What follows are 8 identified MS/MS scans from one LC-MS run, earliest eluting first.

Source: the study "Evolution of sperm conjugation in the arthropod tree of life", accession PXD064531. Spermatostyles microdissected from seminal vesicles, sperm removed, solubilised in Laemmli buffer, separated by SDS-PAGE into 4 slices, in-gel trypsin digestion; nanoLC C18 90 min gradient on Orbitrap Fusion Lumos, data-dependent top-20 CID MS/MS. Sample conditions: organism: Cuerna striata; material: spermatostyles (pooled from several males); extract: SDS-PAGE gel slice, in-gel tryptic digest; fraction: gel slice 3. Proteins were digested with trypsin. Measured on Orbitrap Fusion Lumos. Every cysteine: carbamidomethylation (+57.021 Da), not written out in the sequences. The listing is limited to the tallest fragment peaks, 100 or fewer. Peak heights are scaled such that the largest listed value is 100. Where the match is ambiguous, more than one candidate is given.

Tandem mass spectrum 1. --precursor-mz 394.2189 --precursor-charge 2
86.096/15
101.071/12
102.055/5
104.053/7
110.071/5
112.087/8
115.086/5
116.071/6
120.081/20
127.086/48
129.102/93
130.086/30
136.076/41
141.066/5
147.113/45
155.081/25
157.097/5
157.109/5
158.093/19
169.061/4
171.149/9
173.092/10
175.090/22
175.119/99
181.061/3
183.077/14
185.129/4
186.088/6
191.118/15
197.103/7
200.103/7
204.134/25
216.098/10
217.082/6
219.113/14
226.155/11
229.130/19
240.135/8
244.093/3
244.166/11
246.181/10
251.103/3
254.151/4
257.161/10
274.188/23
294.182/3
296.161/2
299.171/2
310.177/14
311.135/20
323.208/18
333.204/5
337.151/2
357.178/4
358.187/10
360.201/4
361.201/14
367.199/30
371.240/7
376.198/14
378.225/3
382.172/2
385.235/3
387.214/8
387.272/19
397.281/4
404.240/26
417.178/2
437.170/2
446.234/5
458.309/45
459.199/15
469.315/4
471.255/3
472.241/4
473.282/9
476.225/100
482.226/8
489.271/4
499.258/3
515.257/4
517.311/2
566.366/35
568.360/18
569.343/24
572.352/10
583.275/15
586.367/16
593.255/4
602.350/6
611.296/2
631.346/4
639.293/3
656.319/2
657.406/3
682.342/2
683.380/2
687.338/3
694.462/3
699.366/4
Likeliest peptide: ANLQDVK
How sure: good, 90%
Calculated mass: 786.4236 Da
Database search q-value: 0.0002
Observed mass: 786.423 Da
Peak identities: 147.113 y_1 +K; 246.181 y_2 +V; 489.271 y_4 +QD; 602.350 y_5 +L; 186.088 b_2 +AN; 299.171 b_3 +L; 129.102 y_1-H2O; 130.086 y_1-NH3; 471.255 y_4-H2O; 472.241 y_4-NH3; 699.366 y_6-NH3; 169.061 b_2-NH3; 158.093 a_2; 86.096 imm(L/I); 101.071 imm(Q)

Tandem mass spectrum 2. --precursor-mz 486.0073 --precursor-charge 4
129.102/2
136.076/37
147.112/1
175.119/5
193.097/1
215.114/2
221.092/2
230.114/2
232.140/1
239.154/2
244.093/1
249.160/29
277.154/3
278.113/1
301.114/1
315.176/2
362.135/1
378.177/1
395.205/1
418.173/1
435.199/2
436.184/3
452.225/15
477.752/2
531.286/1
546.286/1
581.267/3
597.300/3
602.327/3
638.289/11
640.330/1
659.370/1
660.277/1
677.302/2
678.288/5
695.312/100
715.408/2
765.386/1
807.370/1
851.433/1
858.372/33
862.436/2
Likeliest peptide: TQSPKPETPLPPAPSEHK
How sure: good, 90%
Calculated mass: 1940.0003 Da
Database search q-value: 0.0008
Observed mass: 1940.000 Da
Peak identities: 147.112 y_1 +K; 597.300 y_5; 765.386 y_7 +PA; 862.436 y_8 +P; 230.114 b_2 +TQ; 129.102 y_1-H2O; 395.205 y_3-H2O; 851.433 b_8-H2O; 531.286 b_10-H2O++
Probable co-eluting peptide: LYGGEGYGR, charge 2, m/z 486.23; its peaks: 175.119 y_1; 232.140 y_2; 277.154 b_2; 452.225 y_4; 581.267 y_5; 638.289 y_6; 695.312 y_7; 858.372 y_8

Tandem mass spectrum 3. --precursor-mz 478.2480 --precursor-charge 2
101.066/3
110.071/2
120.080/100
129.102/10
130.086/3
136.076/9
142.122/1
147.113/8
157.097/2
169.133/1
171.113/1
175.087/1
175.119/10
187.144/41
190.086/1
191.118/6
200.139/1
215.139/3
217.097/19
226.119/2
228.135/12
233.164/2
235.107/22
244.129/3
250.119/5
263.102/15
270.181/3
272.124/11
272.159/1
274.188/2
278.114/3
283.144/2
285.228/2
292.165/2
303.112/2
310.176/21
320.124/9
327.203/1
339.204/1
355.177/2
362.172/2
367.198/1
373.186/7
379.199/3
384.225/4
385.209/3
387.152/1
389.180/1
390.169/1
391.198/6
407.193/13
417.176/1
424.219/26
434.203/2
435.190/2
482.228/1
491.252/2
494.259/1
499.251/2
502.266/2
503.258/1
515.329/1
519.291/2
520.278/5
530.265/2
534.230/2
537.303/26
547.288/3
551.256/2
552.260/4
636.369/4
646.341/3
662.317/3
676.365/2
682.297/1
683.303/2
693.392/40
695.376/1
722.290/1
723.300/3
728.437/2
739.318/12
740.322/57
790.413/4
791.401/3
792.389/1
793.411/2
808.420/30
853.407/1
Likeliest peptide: FDGVINYK
How sure: firm, 99%
Calculated mass: 954.4811 Da
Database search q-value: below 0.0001
Observed mass: 954.481 Da
Peak identities: 147.113 y_1 +K; 310.176 y_2 +Y; 424.219 y_3 +N; 537.303 y_4 +I; 636.369 y_5 +V; 693.392 y_6 +G; 808.420 y_7 +D; 263.102 b_2 +FD; 320.124 b_3 +G; 129.102 y_1-H2O; 130.086 y_1-NH3; 292.165 y_2-H2O; 407.193 y_3-NH3; 519.291 y_4-H2O; 520.278 y_4-NH3; 676.365 y_6-NH3; 790.413 y_7-H2O; 235.107 a_2; 157.097 int GV; 200.139 int IN-CO; 228.135 int IN; 250.119 int NY-CO; 270.181 int GVI; 272.124 int DGV; 278.114 int NY; 327.203 int VIN; 384.225 int GVIN; 385.209 int DGVI; 391.198 int INY; 120.080 imm(F); 136.076 imm(Y)
Probable co-eluting peptide: TIGMNFDR, charge 2, m/z 477.23; its peaks: 175.119 y_1; 215.139 b_2; 272.159 b_3; 551.256 y_4; 682.297 y_5; 739.318 y_6

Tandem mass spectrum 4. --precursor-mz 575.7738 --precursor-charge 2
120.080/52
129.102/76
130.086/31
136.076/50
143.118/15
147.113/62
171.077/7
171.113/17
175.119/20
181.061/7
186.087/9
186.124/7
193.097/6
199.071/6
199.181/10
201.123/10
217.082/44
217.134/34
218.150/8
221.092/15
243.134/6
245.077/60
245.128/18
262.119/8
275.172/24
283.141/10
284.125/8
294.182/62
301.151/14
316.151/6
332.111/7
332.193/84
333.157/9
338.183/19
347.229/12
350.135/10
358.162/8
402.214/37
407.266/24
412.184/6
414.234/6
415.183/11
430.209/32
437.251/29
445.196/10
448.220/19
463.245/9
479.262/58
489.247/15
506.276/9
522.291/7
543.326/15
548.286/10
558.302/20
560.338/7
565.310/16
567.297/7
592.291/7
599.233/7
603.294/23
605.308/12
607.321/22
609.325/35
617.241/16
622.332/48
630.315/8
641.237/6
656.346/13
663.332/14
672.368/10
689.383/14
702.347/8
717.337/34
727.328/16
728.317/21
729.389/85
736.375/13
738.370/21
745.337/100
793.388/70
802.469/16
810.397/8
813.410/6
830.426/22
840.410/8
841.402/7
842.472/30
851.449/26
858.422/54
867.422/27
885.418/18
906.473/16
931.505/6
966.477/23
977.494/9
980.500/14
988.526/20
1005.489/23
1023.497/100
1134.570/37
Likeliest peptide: DELGETLM[Oxidation]AR
How sure: good, 90%
Calculated mass: 1149.5336 Da
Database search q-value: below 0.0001
Observed mass: 1149.533 Da
Peak identities: 175.119 y_1 +R; 506.276 y_4 +LM[Oxidation]A; 607.321 y_5 +T; 793.388 y_7 +GE; 906.473 y_8 +L; 245.077 b_2 +DE; 358.162 b_3 +L; 415.183 b_4 +G; 489.247 y_4-NH3; 543.326 y_5-CH4SO; 672.368 y_6-CH4SO; 729.389 y_7-CH4SO; 842.472 y_8-CH4SO; 217.082 a_2
Probable co-eluting peptide: YGEIENVSIK, charge 2, m/z 576.30; its peaks: 147.113 y_1; 221.092 b_2; 347.229 y_3; 350.135 b_3; 560.338 y_5; 689.383 y_6; 802.469 y_7; 931.505 y_8; 988.526 y_9; 1005.489 b_9

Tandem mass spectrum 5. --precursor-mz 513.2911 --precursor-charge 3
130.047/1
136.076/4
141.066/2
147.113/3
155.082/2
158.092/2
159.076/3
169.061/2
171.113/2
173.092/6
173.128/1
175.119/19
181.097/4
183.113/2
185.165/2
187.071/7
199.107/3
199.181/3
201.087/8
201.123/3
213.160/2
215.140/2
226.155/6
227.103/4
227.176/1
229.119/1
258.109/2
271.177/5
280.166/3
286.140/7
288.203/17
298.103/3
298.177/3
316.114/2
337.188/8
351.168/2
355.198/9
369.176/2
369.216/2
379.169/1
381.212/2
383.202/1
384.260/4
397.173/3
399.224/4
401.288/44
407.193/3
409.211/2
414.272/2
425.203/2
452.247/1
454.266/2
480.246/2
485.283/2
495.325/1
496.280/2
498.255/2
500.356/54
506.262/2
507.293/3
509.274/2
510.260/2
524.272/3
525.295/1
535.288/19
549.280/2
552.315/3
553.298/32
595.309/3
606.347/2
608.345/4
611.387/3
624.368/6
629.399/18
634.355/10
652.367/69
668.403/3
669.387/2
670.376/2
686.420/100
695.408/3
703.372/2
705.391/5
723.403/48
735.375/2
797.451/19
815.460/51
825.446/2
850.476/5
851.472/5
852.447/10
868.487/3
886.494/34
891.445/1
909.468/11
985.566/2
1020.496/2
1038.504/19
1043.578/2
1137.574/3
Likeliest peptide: KPEPTVAEGEVLIR
How sure: firm, 99%
Calculated mass: 1536.8512 Da
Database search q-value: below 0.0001
Observed mass: 1536.851 Da
Peak identities: 175.119 y_1 +R; 288.203 y_2 +I; 401.288 y_3 +L; 500.356 y_4 +V; 629.399 y_5 +E; 686.420 y_6 +G; 815.460 y_7 +E; 886.494 y_8 +A; 985.566 y_9 +V; 705.391 y_13++; 226.155 b_2 +KP; 355.198 b_3 +E; 452.247 b_4 +P; 553.298 b_5 +T; 652.367 b_6 +V; 723.403 b_7 +A; 852.447 b_8 +E; 909.468 b_9 +G; 1038.504 b_10 +E; 1137.574 b_11 +V; 158.092 y_1-NH3; 271.177 y_2-NH3; 384.260 y_3-NH3; 611.387 y_5-H2O; 668.403 y_6-H2O; 669.387 y_6-NH3; 797.451 y_7-H2O; 868.487 y_8-H2O; 337.188 b_3-H2O; 535.288 b_5-H2O; 634.355 b_6-H2O; 1020.496 b_10-H2O; 624.368 a_6; 695.408 a_7; 507.293 precursor-H2O+++; 159.076 int EG-CO; 169.061 int EG-H2O; 171.113 int VA; 173.092 int AE-CO; 173.128 int TV-CO; 181.097 int PT-H2O; 183.113 int TV-H2O; 185.165 int VL-CO; 187.071 int EG; 199.107 int PT; 199.181 int LI-CO; 201.087 int AE; 201.123 int TV; 213.160 int VL; 227.103 int PE; 227.176 int LI; 229.119 int EV; 258.109 int AEG; 280.166 int PTV-H2O; 286.140 int GEV; 298.103 int EGE-H2O; 298.177 int PTV; 316.114 int EGE; 369.216 int PTVA; 399.224 int GEVL; 425.203 int PEPT; 498.255 int PTVAE; 524.272 int PEPTV; 595.309 int PEPTVA

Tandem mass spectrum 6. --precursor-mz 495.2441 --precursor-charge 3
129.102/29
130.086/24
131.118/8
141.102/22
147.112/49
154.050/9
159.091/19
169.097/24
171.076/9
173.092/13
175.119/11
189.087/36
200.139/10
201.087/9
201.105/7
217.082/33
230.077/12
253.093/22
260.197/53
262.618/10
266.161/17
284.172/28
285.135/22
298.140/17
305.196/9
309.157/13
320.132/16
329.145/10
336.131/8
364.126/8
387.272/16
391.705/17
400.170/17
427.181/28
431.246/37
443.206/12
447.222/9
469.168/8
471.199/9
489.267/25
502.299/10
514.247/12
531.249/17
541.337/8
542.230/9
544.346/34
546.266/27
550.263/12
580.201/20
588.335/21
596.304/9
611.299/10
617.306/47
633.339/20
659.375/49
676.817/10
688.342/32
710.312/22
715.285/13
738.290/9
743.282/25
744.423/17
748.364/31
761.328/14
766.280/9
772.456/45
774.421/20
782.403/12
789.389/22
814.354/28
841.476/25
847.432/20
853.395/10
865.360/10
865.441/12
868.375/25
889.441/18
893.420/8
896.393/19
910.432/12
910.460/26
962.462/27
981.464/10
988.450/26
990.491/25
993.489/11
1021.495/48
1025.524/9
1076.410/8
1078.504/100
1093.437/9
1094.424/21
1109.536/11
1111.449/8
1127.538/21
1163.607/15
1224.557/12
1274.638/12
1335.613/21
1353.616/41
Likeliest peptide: LQDHTDWVNDIK
How sure: firm, 99%
Calculated mass: 1482.7103 Da
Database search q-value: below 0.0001
Observed mass: 1482.710 Da
Peak identities: 147.112 y_1 +K; 260.197 y_2 +I; 489.267 y_4 +ND; 588.335 y_5 +V; 774.421 y_6 +W; 889.441 y_7 +D; 990.491 y_8 +T; 1127.538 y_9 +H; 710.312 b_6; 896.393 b_7 +W; 129.102 y_1-H2O; 130.086 y_1-NH3; 1109.536 y_9-H2O; 1224.557 y_10-H2O; 1353.616 y_11-NH3; 676.817 y_11-H2O++; 329.145 int VND; 469.168 int DHTD; 159.091 imm(W)

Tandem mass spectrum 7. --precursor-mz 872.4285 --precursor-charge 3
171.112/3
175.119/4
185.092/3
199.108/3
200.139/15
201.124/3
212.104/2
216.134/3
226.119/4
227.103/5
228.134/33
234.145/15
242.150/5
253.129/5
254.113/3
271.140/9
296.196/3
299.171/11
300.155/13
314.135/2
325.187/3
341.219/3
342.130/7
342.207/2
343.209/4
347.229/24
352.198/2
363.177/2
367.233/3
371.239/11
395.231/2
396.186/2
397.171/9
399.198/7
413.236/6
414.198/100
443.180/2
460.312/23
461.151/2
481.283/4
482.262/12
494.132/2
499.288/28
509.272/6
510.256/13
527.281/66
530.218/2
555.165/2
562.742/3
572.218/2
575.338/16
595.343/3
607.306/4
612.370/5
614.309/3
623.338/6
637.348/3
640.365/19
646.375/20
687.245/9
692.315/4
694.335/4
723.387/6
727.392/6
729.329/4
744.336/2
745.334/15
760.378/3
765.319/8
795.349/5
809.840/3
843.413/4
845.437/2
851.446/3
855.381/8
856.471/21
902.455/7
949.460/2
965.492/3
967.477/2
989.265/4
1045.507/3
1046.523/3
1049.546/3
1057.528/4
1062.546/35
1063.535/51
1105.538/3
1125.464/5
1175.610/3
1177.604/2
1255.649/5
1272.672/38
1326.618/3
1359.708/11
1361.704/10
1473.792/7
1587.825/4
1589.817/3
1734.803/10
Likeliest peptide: QAAVSPEDTEDLSPLPNQSHQPVR
How sure: good, 90%
Calculated mass: 2614.2623 Da
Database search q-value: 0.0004
Observed mass: 2614.264 Da
Peak identities: 175.119 y_1 +R; 371.239 y_3 +PV; 723.387 y_6 +SHQ; 851.446 y_7 +Q; 965.492 y_8 +N; 1062.546 y_9 +P; 1272.672 y_11 +PL; 1359.708 y_12 +S; 1587.825 y_14 +DL; 271.140 b_3 +QAA; 1045.507 y_9-NH3; 1255.649 y_11-NH3; 253.129 b_3-H2O; 254.113 b_3-NH3; 352.198 b_4-H2O; 1125.464 b_11-H2O

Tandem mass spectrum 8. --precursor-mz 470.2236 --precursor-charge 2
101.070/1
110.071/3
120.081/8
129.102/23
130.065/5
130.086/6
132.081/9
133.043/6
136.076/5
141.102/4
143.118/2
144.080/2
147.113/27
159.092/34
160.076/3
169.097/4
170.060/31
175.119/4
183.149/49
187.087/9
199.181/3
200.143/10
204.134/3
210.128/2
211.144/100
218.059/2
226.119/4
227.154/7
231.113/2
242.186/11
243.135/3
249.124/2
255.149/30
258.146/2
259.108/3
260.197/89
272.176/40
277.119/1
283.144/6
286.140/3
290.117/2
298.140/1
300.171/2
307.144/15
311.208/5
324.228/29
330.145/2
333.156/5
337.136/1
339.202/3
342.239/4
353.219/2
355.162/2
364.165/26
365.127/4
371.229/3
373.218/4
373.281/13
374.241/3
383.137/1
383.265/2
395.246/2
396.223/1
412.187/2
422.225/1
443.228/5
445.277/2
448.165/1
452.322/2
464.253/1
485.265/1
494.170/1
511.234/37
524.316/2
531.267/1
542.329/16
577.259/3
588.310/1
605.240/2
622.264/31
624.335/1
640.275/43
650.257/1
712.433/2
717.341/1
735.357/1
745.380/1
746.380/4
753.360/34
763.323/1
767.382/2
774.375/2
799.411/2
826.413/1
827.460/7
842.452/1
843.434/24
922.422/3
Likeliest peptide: WIEFGCK
How sure: firm, 99%
Calculated mass: 938.4320 Da
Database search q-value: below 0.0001
Observed mass: 938.433 Da
Peak identities: 147.113 y_1 +K; 307.144 y_2 +C; 364.165 y_3 +G; 511.234 y_4 +F; 640.275 y_5 +E; 753.360 y_6 +I; 300.171 b_2 +WI; 129.102 y_1-H2O; 130.086 y_1-NH3; 290.117 y_2-NH3; 622.264 y_5-H2O; 272.176 a_2; 365.127 int FGC; 494.170 int EFGC; 120.081 imm(F); 133.043 imm(C(cam)); 159.092 imm(W)